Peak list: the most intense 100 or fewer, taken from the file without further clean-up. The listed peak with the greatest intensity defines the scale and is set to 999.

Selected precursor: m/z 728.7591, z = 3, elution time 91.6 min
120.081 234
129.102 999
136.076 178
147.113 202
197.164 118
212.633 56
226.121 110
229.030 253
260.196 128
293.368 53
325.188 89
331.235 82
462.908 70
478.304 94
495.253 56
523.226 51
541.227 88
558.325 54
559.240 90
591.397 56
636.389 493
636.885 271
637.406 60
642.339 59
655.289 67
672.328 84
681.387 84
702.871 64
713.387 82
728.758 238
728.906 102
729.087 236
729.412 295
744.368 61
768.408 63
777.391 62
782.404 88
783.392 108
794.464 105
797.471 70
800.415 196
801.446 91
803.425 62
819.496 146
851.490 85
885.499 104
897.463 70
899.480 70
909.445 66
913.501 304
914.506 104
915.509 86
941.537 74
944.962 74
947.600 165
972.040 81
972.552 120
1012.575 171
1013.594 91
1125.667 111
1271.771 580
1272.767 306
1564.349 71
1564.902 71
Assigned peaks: 147.113 = y1 +K; 260.196 = y2 +I; 331.235 = y3 +A; 478.304 = y4 +F; 591.397 = y5 +I; 819.496 = y7 +DI; 947.600 = y8 +K; 1271.771 = y11 +PQV; 636.389 = y11^2+; 972.040 = y17^2+; 713.387 = b6; 800.415 = b7 +S; 913.501 = b8 +I; 129.102 = y1-18; 782.404 = b7-18; 783.392 = b7-17; 885.499 = a8; 728.758 = p^3+; 226.121 = internal-PQ; 325.188 = internal-PQV; 120.081 = immonium F; 636.885 = y11^2+ M+1; 729.087 = p^3+ M+1; 914.506 = b8 M+1; 915.509 = b8 M+2; 1272.767 = y11 M+1
Top candidate: KILEDNSIPQVKDIIFAIK, probability 0.99
Calculated mass: 2183.2566 Da | Precursor mass error: -0.5 ppm

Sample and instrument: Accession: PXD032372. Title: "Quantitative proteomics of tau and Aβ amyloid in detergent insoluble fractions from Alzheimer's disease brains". The sample comes from Homo sapiens. Conditions of this sample: material: frontal cortex; clinical group: Alzheimer's disease. Digested with Lys-N. MS/MS on Orbitrap Eclipse, fragmentation by HCD.